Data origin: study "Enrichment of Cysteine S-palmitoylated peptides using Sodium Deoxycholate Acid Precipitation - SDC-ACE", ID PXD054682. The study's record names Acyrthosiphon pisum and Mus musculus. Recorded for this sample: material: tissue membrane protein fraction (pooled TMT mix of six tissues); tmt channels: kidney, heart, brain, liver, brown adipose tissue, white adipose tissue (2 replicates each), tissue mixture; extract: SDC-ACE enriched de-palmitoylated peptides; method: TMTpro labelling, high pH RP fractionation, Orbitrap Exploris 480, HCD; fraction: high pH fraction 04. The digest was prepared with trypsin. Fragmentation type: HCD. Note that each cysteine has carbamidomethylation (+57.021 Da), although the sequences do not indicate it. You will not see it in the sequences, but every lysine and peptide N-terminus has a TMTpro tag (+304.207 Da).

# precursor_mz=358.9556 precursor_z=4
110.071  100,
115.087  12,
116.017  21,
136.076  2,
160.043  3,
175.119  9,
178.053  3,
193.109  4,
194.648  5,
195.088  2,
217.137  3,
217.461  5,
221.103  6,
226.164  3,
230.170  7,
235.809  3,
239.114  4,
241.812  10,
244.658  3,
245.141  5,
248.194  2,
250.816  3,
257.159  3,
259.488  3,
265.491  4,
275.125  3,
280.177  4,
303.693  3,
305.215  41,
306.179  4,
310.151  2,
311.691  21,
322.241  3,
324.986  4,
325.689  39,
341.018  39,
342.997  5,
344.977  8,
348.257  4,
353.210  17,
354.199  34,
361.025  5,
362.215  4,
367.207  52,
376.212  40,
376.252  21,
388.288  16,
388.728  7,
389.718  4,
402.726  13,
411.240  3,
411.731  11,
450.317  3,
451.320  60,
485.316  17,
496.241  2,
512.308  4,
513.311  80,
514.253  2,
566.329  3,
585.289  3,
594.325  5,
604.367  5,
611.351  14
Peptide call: AHHTACK (prob. 95%)
Modified residues: only the fixed ones; Theoretical neutral mass: 1431.7902 Da; Error: +2.2 ppm; Protein: Protein kinase C and casein kinase substrate in neurons protein 2 (Pacsin2, Q9WVE8); Position in protein: 158-164; Protein's organism: Mus musculus; Measured neutral mass: 1431.793 Da
Peak identities:
110.071  100 imm(H),
115.087  12 ?,
116.017  21 ?,
136.076  2 ?,
160.043  3 ?,
175.119  9 ?,
178.053  3 ?,
193.109  4 ?,
194.648  5 ?,
195.088  2 ?,
217.137  3 ?,
217.461  5 b3+++,
221.103  6 internal HT-H2O,
226.164  3 y1++,
230.170  7 ?,
235.809  3 ?,
239.114  4 internal HT,
241.812  10 ?,
244.658  3 ?,
245.141  5 ?,
248.194  2 ?,
250.816  3 ?,
257.159  3 b2++,
259.488  3 ?,
265.491  4 ?,
275.125  3 internal HH,
280.177  4 ?,
303.693  3 ?,
305.215  41 whole tag,
306.179  4 y2++,
310.151  2 internal HTA,
311.691  21 ?,
322.241  3 ?,
324.986  4 ?,
325.689  39 b3++,
341.018  39 ?,
342.997  5 ?,
344.977  8 ?,
348.257  4 a1,
353.210  17 ?,
354.199  34 ?,
361.025  5 ?,
362.215  4 ?,
367.207  52 b4-H2O++,
376.212  40 b4++,
376.252  21 b1,
388.288  16 ?,
388.728  7 ?,
389.718  4 ?,
402.726  13 b5-H2O++,
411.240  3 ?,
411.731  11 b5++,
450.317  3 ?,
451.320  60 y1,
485.316  17 a2,
496.241  2 ?,
512.308  4 ?,
513.311  80 b2,
514.253  2 ?,
566.329  3 ?,
585.289  3 ?,
594.325  5 y2-NH3,
604.367  5 ?,
611.351  14 y2